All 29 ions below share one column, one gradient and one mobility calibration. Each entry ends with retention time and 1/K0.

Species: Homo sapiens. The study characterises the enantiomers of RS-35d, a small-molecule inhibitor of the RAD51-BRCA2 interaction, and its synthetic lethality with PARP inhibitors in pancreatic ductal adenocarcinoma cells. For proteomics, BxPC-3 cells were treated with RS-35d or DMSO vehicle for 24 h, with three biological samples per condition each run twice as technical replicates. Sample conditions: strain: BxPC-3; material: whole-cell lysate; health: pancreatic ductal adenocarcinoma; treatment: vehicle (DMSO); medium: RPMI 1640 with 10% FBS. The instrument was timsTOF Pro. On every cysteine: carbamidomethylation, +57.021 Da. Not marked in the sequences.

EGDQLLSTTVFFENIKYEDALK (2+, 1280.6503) RT 49.7 min; 1/K0 = 1.290
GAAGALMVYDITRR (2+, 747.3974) RT 32.9 min; 1/K0 = 1.033
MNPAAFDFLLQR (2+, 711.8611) RT 48.3 min; 1/K0 = 0.968
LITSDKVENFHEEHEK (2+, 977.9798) RT 16.9 min; 1/K0 = 1.127
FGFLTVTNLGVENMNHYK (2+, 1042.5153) RT 43.6 min; 1/K0 = 1.244
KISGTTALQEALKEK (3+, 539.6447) RT 24.2 min; 1/K0 = 0.811
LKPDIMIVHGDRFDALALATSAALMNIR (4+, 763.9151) RT 51.9 min; 1/K0 = 1.025
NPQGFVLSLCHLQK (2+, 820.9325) RT 35.4 min; 1/K0 = 1.096
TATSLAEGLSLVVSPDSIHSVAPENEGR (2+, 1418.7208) RT 44.5 min; 1/K0 = 1.380
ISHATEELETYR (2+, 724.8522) RT 19.5 min; 1/K0 = 0.953
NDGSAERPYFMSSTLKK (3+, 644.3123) RT 22.6 min; 1/K0 = 0.867
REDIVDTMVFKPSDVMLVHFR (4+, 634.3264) RT 44.5 min; 1/K0 = 0.888
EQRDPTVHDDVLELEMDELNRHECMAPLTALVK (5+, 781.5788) RT 45.8 min; 1/K0 = 0.984
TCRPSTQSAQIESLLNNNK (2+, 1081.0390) RT 28.5 min; 1/K0 = 1.144
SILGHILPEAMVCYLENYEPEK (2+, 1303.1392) RT 54.8 min; 1/K0 = 1.312
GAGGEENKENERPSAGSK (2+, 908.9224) RT 8.7 min; 1/K0 = 1.047
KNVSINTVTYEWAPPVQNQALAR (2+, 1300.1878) RT 37.0 min; 1/K0 = 1.260
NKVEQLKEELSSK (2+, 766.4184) RT 20.7 min; 1/K0 = 0.997
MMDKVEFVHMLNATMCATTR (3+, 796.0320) RT 41.2 min; 1/K0 = 0.937
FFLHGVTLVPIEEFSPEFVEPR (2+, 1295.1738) RT 55.0 min; 1/K0 = 1.294
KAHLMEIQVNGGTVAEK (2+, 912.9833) RT 23.0 min; 1/K0 = 1.086
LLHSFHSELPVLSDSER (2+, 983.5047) RT 31.7 min; 1/K0 = 1.137
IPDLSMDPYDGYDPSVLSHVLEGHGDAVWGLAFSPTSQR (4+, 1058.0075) RT 56.1 min; 1/K0 = 1.079
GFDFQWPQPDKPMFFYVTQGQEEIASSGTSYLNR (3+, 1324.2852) RT 54.4 min; 1/K0 = 1.104
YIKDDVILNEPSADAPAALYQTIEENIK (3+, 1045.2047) RT 50.9 min; 1/K0 = 1.053
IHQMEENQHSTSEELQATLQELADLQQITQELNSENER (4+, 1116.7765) RT 54.1 min; 1/K0 = 0.941
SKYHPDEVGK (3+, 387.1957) RT 10.4 min; 1/K0 = 0.730
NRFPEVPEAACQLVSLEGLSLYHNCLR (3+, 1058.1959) RT 48.0 min; 1/K0 = 1.194
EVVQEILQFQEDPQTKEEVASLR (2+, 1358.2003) RT 42.2 min; 1/K0 = 1.319